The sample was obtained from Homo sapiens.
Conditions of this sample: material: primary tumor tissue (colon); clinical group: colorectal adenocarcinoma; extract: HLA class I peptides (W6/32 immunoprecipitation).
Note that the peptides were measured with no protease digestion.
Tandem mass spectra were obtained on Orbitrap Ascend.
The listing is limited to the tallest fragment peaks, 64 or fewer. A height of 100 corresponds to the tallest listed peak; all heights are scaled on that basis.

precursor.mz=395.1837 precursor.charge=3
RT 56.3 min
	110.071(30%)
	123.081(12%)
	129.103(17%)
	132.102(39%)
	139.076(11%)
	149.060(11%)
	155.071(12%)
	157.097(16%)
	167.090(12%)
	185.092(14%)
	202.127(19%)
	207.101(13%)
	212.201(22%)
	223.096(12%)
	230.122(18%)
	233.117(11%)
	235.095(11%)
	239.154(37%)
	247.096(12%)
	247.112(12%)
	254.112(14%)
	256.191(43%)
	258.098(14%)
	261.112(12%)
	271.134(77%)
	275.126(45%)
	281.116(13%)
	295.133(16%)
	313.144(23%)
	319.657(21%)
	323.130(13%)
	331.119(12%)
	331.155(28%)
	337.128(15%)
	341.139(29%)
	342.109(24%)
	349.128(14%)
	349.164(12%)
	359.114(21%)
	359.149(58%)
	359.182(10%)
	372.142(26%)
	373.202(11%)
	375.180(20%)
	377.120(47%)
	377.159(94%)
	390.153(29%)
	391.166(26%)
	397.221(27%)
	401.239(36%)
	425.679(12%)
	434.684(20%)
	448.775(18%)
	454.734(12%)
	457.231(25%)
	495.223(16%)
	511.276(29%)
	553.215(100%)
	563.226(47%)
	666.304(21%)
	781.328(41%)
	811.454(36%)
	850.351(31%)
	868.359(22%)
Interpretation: HHDYIDSPSL
Posterior probability: 99%
Also possible: none
Mass error: -1.1 ppm
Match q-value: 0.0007
Source protein: Interferon-induced protein 44 (IFI44, Q8TCB0)
Neutral mass: 1182.529 Da
Order taken from the database: P8-S9
Peak annotations:
110.071	imm H
132.102	y1
275.126	b2
372.142	b3-H2O
390.153	b3
391.166	b6 2+
425.679	b7-H2O 2+
434.684	b7 2+
553.215	b4
666.304	b5
781.328	b6
850.351	b7-H2O
868.359	b7